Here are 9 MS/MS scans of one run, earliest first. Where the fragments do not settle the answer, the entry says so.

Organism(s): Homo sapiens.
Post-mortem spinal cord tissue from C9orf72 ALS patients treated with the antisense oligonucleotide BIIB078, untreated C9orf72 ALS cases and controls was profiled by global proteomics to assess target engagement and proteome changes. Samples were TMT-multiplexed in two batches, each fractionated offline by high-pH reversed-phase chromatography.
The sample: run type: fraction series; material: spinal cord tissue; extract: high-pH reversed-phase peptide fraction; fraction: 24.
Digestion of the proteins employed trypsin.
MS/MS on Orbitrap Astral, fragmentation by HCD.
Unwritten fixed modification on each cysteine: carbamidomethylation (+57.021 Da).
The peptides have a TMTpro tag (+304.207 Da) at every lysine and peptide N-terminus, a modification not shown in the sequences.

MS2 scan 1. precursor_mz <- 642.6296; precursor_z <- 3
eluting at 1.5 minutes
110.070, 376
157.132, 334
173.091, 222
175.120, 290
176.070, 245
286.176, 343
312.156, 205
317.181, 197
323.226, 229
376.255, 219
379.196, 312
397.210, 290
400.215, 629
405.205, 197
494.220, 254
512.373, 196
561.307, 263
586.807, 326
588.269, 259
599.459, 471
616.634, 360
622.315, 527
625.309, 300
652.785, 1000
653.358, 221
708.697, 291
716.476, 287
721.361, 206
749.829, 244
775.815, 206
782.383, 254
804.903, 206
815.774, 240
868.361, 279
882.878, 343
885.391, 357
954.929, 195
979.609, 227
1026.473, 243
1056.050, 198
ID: AMDECTDEGGRPQR 0.70
Observed mass: 1924.867 Da
Ions assigned:
| m/z | ion |
|---|---|
| 175.120 | y1 |
| 376.255 | b1 |
| 400.215 | y7++ |
| 588.269 | y10++ |
| 622.315 | b3 |
| 652.785 | y11++ |
| 653.358 | y6-NH3 |
| 775.815 | y13++ |
| 782.383 | y7-NH3 |

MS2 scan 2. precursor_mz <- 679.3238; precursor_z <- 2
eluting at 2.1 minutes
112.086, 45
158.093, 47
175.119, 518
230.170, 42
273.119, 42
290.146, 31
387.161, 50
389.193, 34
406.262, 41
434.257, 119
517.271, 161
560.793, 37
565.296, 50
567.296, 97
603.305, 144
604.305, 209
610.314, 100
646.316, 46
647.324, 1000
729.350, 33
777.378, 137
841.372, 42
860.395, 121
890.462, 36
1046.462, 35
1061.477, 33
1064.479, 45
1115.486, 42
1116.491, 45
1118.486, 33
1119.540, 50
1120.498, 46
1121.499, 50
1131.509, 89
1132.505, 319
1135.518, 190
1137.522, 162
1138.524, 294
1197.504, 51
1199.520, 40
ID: EMM(ox)ELNDR 0.95
Bond coverage: 6 of 7; Organism: Homo sapiens; Observed mass: 1356.633 Da
Ions assigned:
| m/z | ion |
|---|---|
| 112.086 | immonium R-NH3 |
| 158.093 | y1-NH3 |
| 175.119 | y1 |
| 273.119 | y2-NH3 |
| 290.146 | y2 |
| 387.161 | y3-NH3 |
| 406.262 | a1 |
| 434.257 | b1 |
| 517.271 | y4 |
| 565.296 | b2 |
| 646.316 | y5 |
| 647.324 | prec-CH4SO++ |
| 729.350 | y6-CH4SO |
| 777.378 | b4-CH4SO |
| 841.372 | b4 |
| 860.395 | y7-CH4SO |
| 890.462 | b5-CH4SO |

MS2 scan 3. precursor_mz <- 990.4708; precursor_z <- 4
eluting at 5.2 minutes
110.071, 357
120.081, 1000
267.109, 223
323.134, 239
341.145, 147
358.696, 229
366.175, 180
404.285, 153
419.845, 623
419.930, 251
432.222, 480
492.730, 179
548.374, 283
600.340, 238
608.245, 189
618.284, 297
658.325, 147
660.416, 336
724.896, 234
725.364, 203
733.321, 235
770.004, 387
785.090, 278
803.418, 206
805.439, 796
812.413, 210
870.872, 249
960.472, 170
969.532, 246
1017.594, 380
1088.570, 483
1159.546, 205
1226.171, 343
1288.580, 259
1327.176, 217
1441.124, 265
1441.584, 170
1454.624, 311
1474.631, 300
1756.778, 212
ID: AGTAEAVIPEN(deam)HEVLAGPDEHPQDTDARDADGEAR 0.25; alternatively AGTAEAVIPENHEVLAGPDEHPQ(deam)DTDARDADGEAR 0.25; alternatively AGTAEAVIPENHEVLAGPDEHPQDTDARDADGEAR as its M+1 isotope 0.10
Observed mass: 3957.854 Da
Ions assigned, assuming the first:
| m/z | ion |
|---|---|
| 110.071 | immonium H |
| 341.145 | internal PQD |
| 432.222 | y4 |
| 618.284 | y6 |
| 733.321 | y7 |
| 805.439 | b6 |
| 1017.594 | b8 |

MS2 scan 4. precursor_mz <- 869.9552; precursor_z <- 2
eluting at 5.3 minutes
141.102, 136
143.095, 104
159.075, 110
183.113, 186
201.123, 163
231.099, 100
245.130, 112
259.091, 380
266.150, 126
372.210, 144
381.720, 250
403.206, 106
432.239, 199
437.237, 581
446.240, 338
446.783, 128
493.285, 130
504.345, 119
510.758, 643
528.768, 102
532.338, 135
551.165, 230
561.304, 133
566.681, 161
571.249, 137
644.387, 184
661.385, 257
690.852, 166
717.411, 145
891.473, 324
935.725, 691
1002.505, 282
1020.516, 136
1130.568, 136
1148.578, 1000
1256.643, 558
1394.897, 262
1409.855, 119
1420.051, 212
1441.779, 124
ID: QVETEEAGVVTTAT 0.70
Observed mass: 1737.896 Da
Ions assigned:
| m/z | ion |
|---|---|
| 504.345 | a2 |
| 532.338 | b2 |
| 661.385 | b3 |
| 891.473 | b5 |
| 1002.505 | b6-H2O |
| 1020.516 | b6 |
| 1130.568 | b8-H2O |
| 1148.578 | b8 |

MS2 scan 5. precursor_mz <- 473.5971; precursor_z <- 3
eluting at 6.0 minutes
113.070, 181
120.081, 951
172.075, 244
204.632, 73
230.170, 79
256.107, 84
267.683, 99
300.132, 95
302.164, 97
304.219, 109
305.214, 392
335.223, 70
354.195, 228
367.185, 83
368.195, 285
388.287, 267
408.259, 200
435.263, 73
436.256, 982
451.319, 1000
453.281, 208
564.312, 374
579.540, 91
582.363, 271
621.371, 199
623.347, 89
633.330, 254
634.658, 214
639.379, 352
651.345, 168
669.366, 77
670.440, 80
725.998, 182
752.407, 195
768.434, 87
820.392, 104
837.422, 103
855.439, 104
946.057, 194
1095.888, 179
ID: none found
Observed mass: 1417.769 Da

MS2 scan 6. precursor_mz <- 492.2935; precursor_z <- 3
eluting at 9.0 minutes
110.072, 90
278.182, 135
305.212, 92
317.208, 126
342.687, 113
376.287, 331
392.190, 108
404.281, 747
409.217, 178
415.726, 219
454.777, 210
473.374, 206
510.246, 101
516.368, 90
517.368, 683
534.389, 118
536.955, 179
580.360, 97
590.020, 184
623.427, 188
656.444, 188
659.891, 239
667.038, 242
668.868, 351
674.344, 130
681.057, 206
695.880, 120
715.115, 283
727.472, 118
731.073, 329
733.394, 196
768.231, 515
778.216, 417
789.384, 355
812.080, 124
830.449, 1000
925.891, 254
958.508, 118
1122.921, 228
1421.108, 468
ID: VLQPGT(-h2o)ALFSR 0.85
Bond coverage: 5 of 10; Organism: Homo sapiens; Observed mass: 1473.859 Da
Ions assigned:
| m/z | ion |
|---|---|
| 305.212 | tag ion |
| 376.287 | a1 |
| 392.190 | y3-NH3 |
| 404.281 | b1 |
| 409.217 | y3 |
| 415.726 | y8++ |
| 517.368 | b2 |
| 733.394 | y7 |
| 830.449 | y8 |
| 958.508 | y9 |

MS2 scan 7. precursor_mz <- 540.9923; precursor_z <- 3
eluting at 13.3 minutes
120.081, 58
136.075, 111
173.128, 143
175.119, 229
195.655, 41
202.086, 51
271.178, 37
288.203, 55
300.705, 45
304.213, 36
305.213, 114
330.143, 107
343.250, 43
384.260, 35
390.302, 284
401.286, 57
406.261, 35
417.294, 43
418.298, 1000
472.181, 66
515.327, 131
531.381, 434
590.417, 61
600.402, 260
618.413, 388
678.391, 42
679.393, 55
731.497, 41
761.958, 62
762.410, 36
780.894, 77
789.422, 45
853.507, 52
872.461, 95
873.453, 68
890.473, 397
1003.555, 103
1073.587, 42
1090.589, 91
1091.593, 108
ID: IISLE(-h2o)TYNLLR 0.70; alternatively IISLET(-h2o)YNLLR 0.20
Organism: Homo sapiens; Observed mass: 1619.955 Da
Ions assigned, assuming the first:
| m/z | ion |
|---|---|
| 136.075 | immonium Y |
| 175.119 | y1 |
| 271.178 | y2-NH3 |
| 288.203 | y2 |
| 305.213 | tag ion |
| 384.260 | y3-NH3 |
| 390.302 | a1 |
| 401.286 | y3 |
| 418.298 | b1 |
| 515.327 | y4 |
| 531.381 | b2 |
| 590.417 | a3 |
| 600.402 | b3-H2O |
| 618.413 | b3 |
| 678.391 | y5 |
| 731.497 | b4 |
| 762.410 | y6-NH3 |
| 872.461 | y7-H2O |
| 873.453 | y7-NH3 |
| 890.473 | y7 |
| 1003.555 | y8 |
| 1090.589 | y9 |
| 1091.593 | y9 iso1 |

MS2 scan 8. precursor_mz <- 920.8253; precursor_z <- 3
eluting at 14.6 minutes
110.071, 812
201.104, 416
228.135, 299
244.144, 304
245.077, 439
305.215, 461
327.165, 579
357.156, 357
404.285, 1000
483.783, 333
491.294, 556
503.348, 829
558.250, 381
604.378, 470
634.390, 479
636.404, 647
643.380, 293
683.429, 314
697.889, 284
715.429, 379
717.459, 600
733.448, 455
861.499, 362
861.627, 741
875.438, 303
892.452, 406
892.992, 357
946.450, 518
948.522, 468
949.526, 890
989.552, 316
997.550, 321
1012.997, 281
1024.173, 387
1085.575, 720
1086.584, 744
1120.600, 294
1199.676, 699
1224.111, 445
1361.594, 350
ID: WLLYPMQVELEGGQGPGQK with a sodium ion in place of a proton (+21.982 Da) (unlocalised) 0.40
Observed mass: 2759.454 Da
Ions assigned:
| m/z | ion |
|---|---|
| 305.215 | tag ion |
| 491.294 | b1 |
| 604.378 | b2 |
| 636.404 | y3 |
| 717.459 | b3 |
| 733.448 | y4 |
| 892.452 | y14++ |

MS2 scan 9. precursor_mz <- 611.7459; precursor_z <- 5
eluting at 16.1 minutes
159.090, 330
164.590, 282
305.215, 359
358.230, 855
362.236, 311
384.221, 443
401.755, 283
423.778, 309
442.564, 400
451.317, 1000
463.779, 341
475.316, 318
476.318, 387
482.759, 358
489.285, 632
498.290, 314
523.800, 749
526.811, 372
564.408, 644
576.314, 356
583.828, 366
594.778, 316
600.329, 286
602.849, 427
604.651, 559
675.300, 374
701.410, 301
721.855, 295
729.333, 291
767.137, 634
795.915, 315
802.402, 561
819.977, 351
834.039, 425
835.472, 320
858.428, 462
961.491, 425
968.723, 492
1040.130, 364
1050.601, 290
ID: GLLCGLGAGVAEAVVVVCPMETIK as its M+3 isotope 0.45
Observed mass: 3053.693 Da (M+3 peak)
Ions assigned:
| m/z | ion |
|---|---|
| 305.215 | tag ion |
| 362.236 | b1 |
| 451.317 | y1 |
| 475.316 | b2 |
| 564.408 | y2 |